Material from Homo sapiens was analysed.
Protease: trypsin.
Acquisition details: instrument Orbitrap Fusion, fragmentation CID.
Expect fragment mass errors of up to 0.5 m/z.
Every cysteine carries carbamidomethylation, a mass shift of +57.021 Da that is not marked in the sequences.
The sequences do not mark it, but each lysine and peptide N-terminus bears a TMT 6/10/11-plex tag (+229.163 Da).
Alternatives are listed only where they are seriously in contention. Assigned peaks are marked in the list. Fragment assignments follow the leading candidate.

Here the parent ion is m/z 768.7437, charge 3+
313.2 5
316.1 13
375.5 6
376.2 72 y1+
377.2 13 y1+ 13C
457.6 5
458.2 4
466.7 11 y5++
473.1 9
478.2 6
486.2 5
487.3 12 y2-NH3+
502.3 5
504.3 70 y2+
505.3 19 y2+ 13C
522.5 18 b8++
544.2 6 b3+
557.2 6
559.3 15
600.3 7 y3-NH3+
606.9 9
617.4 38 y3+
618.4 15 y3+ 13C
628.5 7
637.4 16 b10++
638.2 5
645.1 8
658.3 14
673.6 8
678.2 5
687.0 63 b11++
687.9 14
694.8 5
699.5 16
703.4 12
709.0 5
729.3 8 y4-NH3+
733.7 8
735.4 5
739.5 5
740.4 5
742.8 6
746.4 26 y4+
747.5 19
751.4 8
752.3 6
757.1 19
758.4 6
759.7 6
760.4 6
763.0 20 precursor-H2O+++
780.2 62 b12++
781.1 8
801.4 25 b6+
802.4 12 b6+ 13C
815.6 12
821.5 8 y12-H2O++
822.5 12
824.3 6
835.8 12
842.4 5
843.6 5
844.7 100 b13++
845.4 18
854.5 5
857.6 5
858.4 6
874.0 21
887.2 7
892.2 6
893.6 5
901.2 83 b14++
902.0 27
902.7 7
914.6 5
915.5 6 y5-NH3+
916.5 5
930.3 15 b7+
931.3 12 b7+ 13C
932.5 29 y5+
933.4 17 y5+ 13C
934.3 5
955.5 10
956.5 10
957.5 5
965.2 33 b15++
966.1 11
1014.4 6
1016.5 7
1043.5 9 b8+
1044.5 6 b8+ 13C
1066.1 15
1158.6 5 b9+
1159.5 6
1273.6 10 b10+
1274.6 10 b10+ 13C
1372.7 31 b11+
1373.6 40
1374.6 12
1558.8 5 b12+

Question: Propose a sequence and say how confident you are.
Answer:
* AENTGVELDDVWELQK (prob. 99%)

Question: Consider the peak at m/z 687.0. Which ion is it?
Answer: The signal at m/z 687.0 corresponds to b11++, namely the first 11 residues (AENTGVELDDV), charge 2+.

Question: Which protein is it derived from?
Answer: Spectrin alpha chain, erythrocytic 1 (SPTA1, P02549), residues 1103 to 1118.